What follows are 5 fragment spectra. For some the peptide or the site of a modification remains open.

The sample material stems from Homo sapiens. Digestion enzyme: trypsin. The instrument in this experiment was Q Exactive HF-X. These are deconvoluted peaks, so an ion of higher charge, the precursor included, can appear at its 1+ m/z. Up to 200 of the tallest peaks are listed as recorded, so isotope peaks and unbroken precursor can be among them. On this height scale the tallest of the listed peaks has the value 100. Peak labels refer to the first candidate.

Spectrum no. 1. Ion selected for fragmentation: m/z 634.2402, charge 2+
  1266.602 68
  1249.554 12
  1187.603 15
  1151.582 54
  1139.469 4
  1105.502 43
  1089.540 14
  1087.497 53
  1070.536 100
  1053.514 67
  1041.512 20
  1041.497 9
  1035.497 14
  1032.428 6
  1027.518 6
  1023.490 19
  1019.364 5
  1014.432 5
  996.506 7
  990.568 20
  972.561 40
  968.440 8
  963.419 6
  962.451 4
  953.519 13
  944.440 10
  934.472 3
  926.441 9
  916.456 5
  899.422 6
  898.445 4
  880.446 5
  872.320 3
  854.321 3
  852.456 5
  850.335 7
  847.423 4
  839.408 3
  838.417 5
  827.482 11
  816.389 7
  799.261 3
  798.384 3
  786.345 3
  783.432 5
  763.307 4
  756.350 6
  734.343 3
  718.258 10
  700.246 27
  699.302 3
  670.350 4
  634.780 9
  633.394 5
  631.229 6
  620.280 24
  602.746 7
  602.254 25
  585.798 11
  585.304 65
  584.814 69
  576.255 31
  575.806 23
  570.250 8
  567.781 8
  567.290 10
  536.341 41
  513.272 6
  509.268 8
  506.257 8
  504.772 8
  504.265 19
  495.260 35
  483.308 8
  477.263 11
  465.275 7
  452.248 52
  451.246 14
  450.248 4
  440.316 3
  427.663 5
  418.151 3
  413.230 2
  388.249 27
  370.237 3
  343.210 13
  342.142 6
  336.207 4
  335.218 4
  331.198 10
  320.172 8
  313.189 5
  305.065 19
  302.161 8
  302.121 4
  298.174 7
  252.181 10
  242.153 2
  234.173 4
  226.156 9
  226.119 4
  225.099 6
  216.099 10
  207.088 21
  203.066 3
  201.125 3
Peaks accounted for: 298.174 y2 +M[+15.9949]K[+4.0251], 452.248 y4 +PG, 763.307 y7 +GSS[+79.9663], 850.335 y8 +S, 963.419 y9 +L, 305.065 b2 +HS[+79.9663], 418.151 b3 +L, 388.249 y4-CH4SO, 699.302 y7-CH4SO, 899.422 y9-CH4SO, 207.088 b2-H3PO4, 320.172 b3-H3PO4, 631.229 b6-H2O, 718.258 b7-H3PO4, 1019.364 b10-H3PO4
Suggested sequence: HS[+79.9663]LSGSS[+79.9663]PGM[+15.9949]K[+4.0251] - 30%; else HS[+79.9663]LS[+79.9663]GSSPGM[+15.9949]K[+4.0251] - 30%; else HS[+79.9663]LSGS[+79.9663]SPGM[+15.9949]K[+4.0251] - 25%
The fragments leave the site open.
Taxon: Homo sapiens

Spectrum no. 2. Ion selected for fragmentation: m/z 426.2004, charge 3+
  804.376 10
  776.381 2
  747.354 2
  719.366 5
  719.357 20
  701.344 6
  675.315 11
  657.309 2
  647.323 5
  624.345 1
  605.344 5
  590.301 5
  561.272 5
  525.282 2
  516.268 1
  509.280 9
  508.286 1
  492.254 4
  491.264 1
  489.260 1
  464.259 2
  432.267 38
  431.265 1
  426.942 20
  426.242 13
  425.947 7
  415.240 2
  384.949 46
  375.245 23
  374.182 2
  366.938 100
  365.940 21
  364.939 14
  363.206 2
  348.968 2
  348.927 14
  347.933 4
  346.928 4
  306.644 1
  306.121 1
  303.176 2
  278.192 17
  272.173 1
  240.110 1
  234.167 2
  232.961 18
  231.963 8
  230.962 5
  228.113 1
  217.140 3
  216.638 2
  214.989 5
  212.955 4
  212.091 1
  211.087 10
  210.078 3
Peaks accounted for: 278.192 y2 +PR[+6.0201], 375.245 y3 +P, 432.267 y4 +G, 216.638 y4++, 234.167 b2 +AR[+6.0201], 363.206 b3 +E, 492.254 b4 +E, 415.240 y4-NH3, 217.140 b2-NH3, 561.272 b5-H3PO4, 747.354 b6-H3PO4, 374.182 b6-H3PO4++, 804.376 b7-H3PO4, 464.259 a4
Suggested sequence: AR[+6.0201]EES[+79.9663]WGPPR[+6.0201] - 99%
Precursor mass error: -0.5 ppm
Cleavages seen: 6 of 9
Taxon: Homo sapiens
Order taken from the database: A1-R2, S5-W6, P9-R10

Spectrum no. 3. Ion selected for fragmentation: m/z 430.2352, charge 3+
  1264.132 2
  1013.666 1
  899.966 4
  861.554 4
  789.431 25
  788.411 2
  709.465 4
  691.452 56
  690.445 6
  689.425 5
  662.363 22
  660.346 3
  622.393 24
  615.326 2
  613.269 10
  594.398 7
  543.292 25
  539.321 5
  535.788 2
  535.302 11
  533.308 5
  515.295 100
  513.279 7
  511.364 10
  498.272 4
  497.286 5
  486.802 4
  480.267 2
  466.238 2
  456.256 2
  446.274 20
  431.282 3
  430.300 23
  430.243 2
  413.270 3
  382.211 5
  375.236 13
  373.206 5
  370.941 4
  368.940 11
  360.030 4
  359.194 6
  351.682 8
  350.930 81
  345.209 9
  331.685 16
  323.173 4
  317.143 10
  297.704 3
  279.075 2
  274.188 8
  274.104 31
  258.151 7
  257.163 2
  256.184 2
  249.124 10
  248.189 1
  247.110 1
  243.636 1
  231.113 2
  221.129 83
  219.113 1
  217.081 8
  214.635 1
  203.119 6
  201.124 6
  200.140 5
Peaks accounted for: 375.236 y3 +LSR, 466.238 y8++, 201.124 b2 +SL, 214.635 b4++ +RA, 515.295 b5 +S, 258.151 b5++, 662.363 b6 +F, 331.685 b6++, 497.286 b5-H2O, 498.272 b5-NH3, 323.173 b6-NH3++
Suggested sequence: SLRASFHNLSR with an M+1 precursor - 85%
Cleavages seen: 6 of 10
Taxon: Homo sapiens
Order taken from the database: S1-L2, H7-N8, L9-R11

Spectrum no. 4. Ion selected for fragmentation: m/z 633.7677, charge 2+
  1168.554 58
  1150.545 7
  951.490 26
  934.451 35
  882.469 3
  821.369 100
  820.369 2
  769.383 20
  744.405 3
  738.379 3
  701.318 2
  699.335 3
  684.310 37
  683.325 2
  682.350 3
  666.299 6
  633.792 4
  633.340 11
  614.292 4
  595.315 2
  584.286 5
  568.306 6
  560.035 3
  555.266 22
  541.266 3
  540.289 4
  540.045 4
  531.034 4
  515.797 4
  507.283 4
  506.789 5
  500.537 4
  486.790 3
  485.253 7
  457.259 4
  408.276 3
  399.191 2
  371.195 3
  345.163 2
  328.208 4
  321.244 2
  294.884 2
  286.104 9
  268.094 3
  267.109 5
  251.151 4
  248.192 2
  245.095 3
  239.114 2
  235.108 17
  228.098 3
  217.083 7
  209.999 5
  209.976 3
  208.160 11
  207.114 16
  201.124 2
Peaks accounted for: 235.108 b2 +SF, 485.253 b4 +IH, 614.292 b5 +E, 701.318 b6 +S, 555.266 y5-H3PO4, 684.310 y6-H3PO4, 821.369 y7-H3PO4, 934.451 y8-H3PO4, 541.266 y9-H3PO4++, 683.325 b6-H2O, 207.114 a2, 457.259 a4, 217.083 ES internal, 239.114 HE-CO internal, 251.151 IH internal, 267.109 HE internal
Suggested sequence: SFIHESS[+79.9663]MSR[+6.0201] - 55%; else SFIHESSMS[+79.9663]R[+6.0201] - 25%; else SFIHES[+79.9663]SMSR[+6.0201] - 20%
The fragments leave the site open.
Taxon: Homo sapiens

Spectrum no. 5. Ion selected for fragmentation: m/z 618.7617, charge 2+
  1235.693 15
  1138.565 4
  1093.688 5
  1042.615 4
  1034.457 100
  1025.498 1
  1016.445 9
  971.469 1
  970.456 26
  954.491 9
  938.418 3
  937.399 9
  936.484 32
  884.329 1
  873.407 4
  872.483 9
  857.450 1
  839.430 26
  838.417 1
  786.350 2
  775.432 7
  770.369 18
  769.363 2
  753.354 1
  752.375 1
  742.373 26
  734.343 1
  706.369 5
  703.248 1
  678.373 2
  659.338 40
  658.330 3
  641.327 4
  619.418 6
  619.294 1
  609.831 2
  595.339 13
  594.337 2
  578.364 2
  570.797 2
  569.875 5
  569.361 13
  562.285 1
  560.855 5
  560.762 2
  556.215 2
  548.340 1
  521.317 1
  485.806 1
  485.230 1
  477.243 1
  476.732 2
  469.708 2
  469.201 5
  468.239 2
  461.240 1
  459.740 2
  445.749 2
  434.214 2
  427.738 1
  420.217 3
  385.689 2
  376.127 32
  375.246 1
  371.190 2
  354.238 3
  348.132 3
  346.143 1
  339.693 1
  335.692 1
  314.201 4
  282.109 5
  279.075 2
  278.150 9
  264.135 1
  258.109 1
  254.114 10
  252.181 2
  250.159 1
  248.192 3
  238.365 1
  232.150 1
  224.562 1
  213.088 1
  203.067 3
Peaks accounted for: 314.201 y2 +YK[+4.0251], 461.240 y3 +M[+15.9949], 562.285 y4 +T, 659.338 y5 +P, 937.399 y7 +PT[+79.9663], 469.201 y7++, 1034.457 y8 +P, 203.067 b2 +DS, 595.339 y5-CH4SO, 641.327 y5-H2O, 742.373 y6-H3PO4, 839.430 y7-H3PO4, 873.407 y7-CH4SO, 420.217 y7-H3PO4++, 936.484 y8-H3PO4, 970.456 y8-CH4SO, 1016.445 y8-H2O, 282.109 b3-H2O, 279.075 PT[+79.9663] internal, 346.143 PTM[+15.9949] internal, 376.127 PPT[+79.9663] internal, 971.469 y8-CH4SO M+1
Suggested sequence: DSPPT[+79.9663]PTM[+15.9949]YK[+4.0251] - 99%
Precursor mass error: +0.4 ppm
Cleavages seen: 6 of 9
Taxon: Homo sapiens
Order taken from the database: D1-S2, P4-T5, Y9-K10